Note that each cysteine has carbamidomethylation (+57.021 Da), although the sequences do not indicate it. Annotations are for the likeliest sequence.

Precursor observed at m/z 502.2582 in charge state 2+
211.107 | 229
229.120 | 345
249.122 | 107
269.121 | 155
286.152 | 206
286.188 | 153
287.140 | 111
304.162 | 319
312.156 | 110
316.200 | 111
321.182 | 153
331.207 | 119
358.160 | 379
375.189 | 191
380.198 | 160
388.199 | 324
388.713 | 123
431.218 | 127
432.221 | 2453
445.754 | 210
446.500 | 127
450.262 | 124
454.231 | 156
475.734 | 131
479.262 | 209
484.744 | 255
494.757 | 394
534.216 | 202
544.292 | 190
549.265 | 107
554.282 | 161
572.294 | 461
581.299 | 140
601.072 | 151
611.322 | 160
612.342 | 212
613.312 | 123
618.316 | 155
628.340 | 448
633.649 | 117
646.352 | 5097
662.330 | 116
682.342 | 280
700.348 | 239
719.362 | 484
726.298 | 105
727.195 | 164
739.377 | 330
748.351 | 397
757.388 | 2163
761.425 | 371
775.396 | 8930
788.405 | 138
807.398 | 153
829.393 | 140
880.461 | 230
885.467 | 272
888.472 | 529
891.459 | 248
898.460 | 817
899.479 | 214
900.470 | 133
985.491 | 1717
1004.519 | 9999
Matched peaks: {"211.11": "b2-H2O", "229.12": "b2", "286.15": "y2-H2O", "287.14": "y2-NH3", "304.16": "y2", "358.16": "b3", "388.20": "y5++", "432.22": "y3", "554.28": "b4-H2O", "572.29": "b4", "628.34": "y4-H2O", "646.35": "y4", "682.34": "b5-H2O", "700.35": "b5", "757.39": "y5-H2O", "775.40": "y5", "829.39": "b6", "888.47": "y6"}
Peptide candidates:
1. DLEK(hib)QER (90%)
Modifications: hydroxyisobutyrylation on K4
Molecular formula: C41H70N12O17
Calculated mass: 1002.4982 Da
Bonds covered: 6 of 6
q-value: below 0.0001
Measured neutral mass: 1002.502 Da

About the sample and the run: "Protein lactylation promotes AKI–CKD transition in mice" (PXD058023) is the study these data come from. The sample under study is from Mus musculus. Conditions of this sample: material: kidney. The proteins were cleaved with trypsin. MS instrument: timsTOF Pro. Multiply charged fragments may be listed at their singly charged m/z, since the data were charge-deconvoluted.